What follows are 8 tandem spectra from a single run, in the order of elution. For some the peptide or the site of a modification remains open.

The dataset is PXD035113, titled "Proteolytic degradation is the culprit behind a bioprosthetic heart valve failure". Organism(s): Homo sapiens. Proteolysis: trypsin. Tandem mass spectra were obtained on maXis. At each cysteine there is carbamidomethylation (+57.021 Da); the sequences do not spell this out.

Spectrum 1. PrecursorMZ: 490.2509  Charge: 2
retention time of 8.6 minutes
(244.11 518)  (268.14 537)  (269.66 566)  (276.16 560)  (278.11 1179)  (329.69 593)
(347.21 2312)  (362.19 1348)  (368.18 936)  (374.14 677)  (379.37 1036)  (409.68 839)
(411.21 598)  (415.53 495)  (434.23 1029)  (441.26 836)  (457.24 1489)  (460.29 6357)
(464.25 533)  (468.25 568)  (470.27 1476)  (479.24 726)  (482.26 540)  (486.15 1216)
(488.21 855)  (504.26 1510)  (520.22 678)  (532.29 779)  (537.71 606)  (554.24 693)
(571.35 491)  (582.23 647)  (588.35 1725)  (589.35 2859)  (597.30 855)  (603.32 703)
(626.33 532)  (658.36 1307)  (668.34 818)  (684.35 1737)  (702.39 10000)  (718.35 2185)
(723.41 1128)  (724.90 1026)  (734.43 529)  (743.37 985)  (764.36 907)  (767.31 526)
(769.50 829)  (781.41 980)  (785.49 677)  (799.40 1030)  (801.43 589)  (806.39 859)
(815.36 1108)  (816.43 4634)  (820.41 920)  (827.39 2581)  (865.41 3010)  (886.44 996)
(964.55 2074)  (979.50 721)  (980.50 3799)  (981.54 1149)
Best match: YNNQLATR [high]
Modifications: none; Calculated monoisotopic mass: 978.4883 Da; Precursor mass error: -1.1 ppm; Intensity explained: 34%; Neutral mass: 978.487 Da
Annotation:
(244.11 518) [?]  (268.14 537) [?]  (269.66 566) [?]  (276.16 560) [?]  (278.11 1179) [b2]  (329.69 593) [?]
(347.21 2312) [y3]  (362.19 1348) [?]  (368.18 936) [?]  (374.14 677) [b3-H2O]  (379.37 1036) [?]  (409.68 839) [?]
(411.21 598) [?]  (415.53 495) [?]  (434.23 1029) [?]  (441.26 836) [?]  (457.24 1489) [?]  (460.29 6357) [y4]
(464.25 533) [?]  (468.25 568) [?]  (470.27 1476) [?]  (479.24 726) [?]  (482.26 540) [?]  (486.15 1216) [?]
(488.21 855) [?]  (504.26 1510) [?]  (520.22 678) [b4]  (532.29 779) [?]  (537.71 606) [?]  (554.24 693) [?]
(571.35 491) [?]  (582.23 647) [?]  (588.35 1725) [y5]  (589.35 2859) [?]  (597.30 855) [?]  (603.32 703) [?]
(626.33 532) [?]  (658.36 1307) [?]  (668.34 818) [?]  (684.35 1737) [?]  (702.39 10000) [y6]  (718.35 2185) [?]
(723.41 1128) [?]  (724.90 1026) [?]  (734.43 529) [?]  (743.37 985) [?]  (764.36 907) [?]  (767.31 526) [?]
(769.50 829) [?]  (781.41 980) [?]  (785.49 677) [?]  (799.40 1030) [y7-NH3]  (801.43 589) [?]  (806.39 859) [?]
(815.36 1108) [?]  (816.43 4634) [y7]  (820.41 920) [?]  (827.39 2581) [?]  (865.41 3010) [?]  (886.44 996) [?]
(964.55 2074) [?]  (979.50 721) [p]  (980.50 3799) [?]  (981.54 1149) [?]

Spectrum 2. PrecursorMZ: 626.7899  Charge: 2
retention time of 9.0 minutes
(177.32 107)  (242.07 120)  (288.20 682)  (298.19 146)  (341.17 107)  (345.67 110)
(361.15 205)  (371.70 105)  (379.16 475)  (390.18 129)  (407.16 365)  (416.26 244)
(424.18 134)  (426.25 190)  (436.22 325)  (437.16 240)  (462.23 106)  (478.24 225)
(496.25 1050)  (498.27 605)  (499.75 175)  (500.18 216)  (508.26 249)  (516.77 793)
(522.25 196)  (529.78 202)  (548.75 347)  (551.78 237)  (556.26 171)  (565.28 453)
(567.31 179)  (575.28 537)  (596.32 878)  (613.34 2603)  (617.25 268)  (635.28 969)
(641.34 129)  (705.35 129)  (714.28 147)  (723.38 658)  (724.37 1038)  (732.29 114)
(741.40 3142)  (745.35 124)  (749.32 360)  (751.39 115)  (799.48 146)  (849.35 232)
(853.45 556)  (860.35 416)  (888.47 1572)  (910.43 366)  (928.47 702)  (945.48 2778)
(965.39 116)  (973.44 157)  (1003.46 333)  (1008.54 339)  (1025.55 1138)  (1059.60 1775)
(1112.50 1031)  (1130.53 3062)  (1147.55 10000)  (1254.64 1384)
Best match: unidentified
Neutral mass: 1251.565 Da

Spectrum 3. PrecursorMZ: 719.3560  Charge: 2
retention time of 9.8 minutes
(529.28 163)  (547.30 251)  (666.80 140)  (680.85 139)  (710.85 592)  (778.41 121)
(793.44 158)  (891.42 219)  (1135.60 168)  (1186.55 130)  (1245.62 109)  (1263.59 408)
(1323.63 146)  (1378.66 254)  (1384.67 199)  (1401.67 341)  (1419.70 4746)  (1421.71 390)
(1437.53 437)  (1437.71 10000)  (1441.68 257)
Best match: FRETLEDTRDR [low]
Neutral mass: 1436.697 Da
Annotation:
(529.28 163) [y4-H2O]  (547.30 251) [y4]  (666.80 140) [?]  (680.85 139) [?]  (710.85 592) [p-NH3²⁺]  (778.41 121) [?]
(793.44 158) [?]  (891.42 219) [b7]  (1135.60 168) [?]  (1186.55 130) [?]  (1245.62 109) [?]  (1263.59 408) [b10]
(1323.63 146) [?]  (1378.66 254) [?]  (1384.67 199) [?]  (1401.67 341) [?]  (1419.70 4746) [?]  (1421.71 390) [?]
(1437.53 437) [?]  (1437.71 10000) [p]  (1441.68 257) [?]

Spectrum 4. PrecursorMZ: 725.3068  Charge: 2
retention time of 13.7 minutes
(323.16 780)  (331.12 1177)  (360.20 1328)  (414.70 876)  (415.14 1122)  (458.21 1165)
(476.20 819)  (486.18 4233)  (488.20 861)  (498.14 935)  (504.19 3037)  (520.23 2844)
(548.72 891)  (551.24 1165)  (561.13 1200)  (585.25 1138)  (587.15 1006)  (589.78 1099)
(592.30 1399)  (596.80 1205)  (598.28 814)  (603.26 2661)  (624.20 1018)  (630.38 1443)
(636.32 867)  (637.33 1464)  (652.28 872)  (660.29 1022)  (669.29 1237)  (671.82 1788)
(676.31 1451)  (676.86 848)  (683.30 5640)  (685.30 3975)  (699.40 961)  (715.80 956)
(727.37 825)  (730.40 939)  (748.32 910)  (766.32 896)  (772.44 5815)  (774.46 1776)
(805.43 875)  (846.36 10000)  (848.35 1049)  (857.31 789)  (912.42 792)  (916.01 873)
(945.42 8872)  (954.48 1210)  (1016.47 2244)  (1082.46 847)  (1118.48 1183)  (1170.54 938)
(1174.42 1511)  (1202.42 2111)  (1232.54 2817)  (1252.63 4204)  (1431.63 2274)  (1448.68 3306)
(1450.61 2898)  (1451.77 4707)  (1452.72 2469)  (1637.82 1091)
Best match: unknown
Neutral mass: 1448.599 Da

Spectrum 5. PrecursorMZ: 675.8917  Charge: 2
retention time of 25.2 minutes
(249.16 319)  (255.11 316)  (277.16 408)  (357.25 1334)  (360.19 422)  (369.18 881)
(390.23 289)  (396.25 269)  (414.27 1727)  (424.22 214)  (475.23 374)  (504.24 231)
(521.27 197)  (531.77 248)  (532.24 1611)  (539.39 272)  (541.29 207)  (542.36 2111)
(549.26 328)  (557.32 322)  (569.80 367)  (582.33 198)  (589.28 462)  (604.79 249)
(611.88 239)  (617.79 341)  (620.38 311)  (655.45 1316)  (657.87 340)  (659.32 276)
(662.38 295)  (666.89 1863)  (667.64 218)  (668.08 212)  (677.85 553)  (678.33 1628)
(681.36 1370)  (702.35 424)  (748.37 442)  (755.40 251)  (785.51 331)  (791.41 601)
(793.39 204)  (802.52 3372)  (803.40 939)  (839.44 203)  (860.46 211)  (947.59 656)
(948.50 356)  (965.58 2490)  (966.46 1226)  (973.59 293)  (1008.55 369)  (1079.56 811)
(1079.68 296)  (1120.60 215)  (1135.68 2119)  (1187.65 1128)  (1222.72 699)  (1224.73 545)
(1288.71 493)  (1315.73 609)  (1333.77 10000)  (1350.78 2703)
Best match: unidentified
Neutral mass: 1349.769 Da

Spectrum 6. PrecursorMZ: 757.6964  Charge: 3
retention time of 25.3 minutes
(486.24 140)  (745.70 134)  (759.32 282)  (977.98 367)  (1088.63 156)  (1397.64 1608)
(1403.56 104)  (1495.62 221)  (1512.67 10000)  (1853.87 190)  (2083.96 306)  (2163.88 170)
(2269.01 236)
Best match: none found
Neutral mass: 2270.067 Da

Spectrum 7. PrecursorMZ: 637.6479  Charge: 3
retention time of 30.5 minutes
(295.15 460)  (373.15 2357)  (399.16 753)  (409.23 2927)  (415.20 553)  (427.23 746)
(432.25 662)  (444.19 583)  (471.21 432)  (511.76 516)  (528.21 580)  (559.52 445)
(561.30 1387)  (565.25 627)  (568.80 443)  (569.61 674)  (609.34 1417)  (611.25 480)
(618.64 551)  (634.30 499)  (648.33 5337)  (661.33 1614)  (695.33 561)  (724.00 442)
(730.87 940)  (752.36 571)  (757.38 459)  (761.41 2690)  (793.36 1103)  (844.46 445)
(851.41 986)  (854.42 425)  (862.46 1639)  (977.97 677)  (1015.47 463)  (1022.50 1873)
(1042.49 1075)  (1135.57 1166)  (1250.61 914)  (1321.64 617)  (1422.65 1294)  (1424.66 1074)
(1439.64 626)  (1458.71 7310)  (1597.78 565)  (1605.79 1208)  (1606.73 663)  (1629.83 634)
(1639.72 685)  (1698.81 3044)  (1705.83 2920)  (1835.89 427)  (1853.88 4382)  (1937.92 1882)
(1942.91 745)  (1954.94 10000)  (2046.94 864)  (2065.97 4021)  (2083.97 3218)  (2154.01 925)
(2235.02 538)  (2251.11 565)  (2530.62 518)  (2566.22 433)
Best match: no peptide assigned
Neutral mass: 1909.922 Da

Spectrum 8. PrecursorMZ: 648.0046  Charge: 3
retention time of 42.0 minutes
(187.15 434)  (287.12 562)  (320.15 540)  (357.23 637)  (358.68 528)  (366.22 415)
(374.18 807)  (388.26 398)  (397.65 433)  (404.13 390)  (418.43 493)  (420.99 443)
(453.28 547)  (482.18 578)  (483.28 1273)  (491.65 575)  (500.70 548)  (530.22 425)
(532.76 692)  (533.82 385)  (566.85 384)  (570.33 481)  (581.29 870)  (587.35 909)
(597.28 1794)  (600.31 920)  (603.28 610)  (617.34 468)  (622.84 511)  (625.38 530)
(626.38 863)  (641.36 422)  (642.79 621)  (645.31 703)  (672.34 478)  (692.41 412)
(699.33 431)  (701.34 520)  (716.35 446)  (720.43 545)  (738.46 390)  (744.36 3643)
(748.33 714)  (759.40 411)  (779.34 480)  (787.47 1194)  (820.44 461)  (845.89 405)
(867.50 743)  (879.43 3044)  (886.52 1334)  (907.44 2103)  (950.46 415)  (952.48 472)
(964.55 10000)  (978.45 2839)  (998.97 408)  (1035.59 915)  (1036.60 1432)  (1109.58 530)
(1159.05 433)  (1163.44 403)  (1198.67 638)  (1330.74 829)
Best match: unknown
Neutral mass: 1940.992 Da